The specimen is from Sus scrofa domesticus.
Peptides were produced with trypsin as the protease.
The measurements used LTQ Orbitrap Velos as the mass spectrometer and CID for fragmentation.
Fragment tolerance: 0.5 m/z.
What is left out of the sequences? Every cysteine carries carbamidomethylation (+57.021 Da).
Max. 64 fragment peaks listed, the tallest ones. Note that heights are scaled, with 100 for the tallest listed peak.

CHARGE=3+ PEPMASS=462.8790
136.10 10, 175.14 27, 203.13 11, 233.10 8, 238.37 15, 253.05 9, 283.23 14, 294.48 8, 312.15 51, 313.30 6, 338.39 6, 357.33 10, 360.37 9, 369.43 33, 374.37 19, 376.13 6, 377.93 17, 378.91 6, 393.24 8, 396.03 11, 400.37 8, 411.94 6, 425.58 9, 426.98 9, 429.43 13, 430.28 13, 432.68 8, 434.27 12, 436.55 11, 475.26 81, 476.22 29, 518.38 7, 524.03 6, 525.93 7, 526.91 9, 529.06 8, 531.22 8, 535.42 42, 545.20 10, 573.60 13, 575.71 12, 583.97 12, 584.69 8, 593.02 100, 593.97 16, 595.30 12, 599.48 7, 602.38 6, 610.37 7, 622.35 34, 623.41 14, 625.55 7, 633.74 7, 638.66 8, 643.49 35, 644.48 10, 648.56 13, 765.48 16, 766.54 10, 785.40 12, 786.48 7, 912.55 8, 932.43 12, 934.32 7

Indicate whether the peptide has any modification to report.
No, there is none to report.

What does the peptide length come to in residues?
Number of residues: 10.

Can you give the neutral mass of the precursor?
Subtract 1.00728 from the m/z and multiply the result by 3: 1385.615 Da.

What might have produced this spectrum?
TTDHFYFYHR (99%)

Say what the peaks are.
175.14 → y1
312.15 → y2
475.26 → y3
238.37 → y3(2+)
622.35 → y4
785.40 → y5
393.24 → y5(2+)
932.43 → y6
535.42 → y7(2+)
593.02 → y8(2+)
643.49 → y9(2+)
429.43 → y9(3+)
203.13 → b2
602.38 → b5
765.48 → b6
912.55 → b7
583.97 → y8-18(2+)
374.37 → b6-18(2+)
136.10 → Imm-Y
476.22 → y3 13C
623.41 → y4 13C
766.54 → b6 13C
786.48 → y5 13C

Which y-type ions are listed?
y1, y2, y3, y4, y5, y6, y7, y8 and y9.